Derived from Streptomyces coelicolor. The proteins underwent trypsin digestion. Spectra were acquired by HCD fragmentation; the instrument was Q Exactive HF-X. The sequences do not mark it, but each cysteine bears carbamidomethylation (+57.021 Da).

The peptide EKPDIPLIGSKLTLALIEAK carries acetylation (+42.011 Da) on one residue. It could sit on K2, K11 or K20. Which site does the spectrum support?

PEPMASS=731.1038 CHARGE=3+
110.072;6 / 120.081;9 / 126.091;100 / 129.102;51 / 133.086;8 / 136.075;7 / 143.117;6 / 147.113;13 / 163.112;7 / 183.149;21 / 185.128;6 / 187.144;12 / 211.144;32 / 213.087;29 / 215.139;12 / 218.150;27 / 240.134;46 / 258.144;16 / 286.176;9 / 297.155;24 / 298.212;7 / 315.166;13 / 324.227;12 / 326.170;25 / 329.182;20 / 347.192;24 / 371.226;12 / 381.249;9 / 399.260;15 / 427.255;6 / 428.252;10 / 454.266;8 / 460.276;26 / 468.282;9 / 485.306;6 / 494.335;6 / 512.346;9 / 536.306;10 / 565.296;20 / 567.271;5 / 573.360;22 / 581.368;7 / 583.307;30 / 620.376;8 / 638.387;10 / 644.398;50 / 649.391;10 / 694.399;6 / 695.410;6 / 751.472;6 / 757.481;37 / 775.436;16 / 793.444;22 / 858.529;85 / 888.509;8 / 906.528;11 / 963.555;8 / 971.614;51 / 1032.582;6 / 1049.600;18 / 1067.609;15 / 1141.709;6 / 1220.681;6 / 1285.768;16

EKPDIPLIGSK(ac)LTLALIEAK, modified at K11. A modification at K11 accounts for b(2) at 258.144, b(5) at 583.307 and b(7) at 793.444, whereas one at K2 does not. K11, not K20, is consistent with y(6) at 644.398, y(8) at 858.529 and y(9) at 971.614.

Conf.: near certain, 99%
Peak identities:
126.091,Imm-K(ac)-NH3
129.102,y(1)-H2O
143.117,Imm-K(ac)
147.113,y(1)
183.149,int(IP-CO)
185.128,int(LA)
187.144,int(LT-CO)
211.144,int(IP)
213.087,int(PD)
215.139,int(LT)
218.150,y(2)
240.134,b(2)-H2O
258.144,b(2)
286.176,int(TLA)
297.155,int(GSK(ac)-H2O)
298.212,int(LAL)
315.166,int(GSK(ac))
324.227,int(IPL)
326.170,int(PDI)
329.182,y(3)-H2O
347.192,y(3)
371.226,int(SK(ac)L)
381.249,int(PLIG)
399.260,int(LTLA)
427.255,int(ALIE)
428.252,int(IGSK(ac))
454.266,int(KPDI)
460.276,y(4)
468.282,int(PLIGS)
536.306,int(PDIPL)
565.296,b(5)-H2O
573.360,y(5)
583.307,b(5)
638.387,int(PLIGSK(ac))
644.398,y(6)
649.391,int(PDIPLI)
757.481,y(7)
775.436,b(7)-H2O
793.444,b(7)
858.529,y(8)
906.528,b(8)
963.555,b(9)
971.614,y(9)
1141.709,y(10)
1220.681,b(11)
1285.768,y(12)